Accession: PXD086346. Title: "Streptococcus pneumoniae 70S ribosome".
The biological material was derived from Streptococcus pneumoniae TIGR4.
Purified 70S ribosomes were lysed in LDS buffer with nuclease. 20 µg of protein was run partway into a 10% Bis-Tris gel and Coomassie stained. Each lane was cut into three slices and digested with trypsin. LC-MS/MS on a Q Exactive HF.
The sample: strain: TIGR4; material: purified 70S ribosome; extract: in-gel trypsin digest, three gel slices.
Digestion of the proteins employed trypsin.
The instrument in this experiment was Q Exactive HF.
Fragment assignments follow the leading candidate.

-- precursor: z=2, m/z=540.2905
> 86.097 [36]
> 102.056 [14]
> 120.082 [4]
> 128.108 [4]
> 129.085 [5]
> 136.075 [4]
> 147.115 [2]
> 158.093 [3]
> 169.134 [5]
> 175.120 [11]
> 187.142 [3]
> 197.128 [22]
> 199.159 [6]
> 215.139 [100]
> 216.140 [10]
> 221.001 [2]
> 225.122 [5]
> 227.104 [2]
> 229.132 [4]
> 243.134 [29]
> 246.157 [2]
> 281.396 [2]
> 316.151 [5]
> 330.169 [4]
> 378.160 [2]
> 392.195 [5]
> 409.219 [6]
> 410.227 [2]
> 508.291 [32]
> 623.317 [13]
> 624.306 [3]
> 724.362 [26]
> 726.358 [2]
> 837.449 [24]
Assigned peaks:
m/z 86.097: imm L/I
m/z 102.056: a1
m/z 136.075: imm Y
m/z 158.093: y1-NH3
m/z 175.120: y1
m/z 215.139: a2
m/z 225.122: b2-H2O
m/z 229.132: y2-NH3
m/z 243.134: b2
m/z 246.157: y2
m/z 316.151: int TDV
m/z 330.169: int ITD
m/z 392.195: y3-NH3
m/z 409.219: y3
m/z 410.227: y7-H2O²⁺
m/z 508.291: y4
m/z 623.317: y5
m/z 724.362: y6
m/z 837.449: y7
Top candidate: [+42.0106]-SIITDVYAR
How sure: 0.99
Precursor error: +0.5 ppm
Explained intensity: 81%
Protein match: Enolase (eno, Q97QS2)
Location: 2-10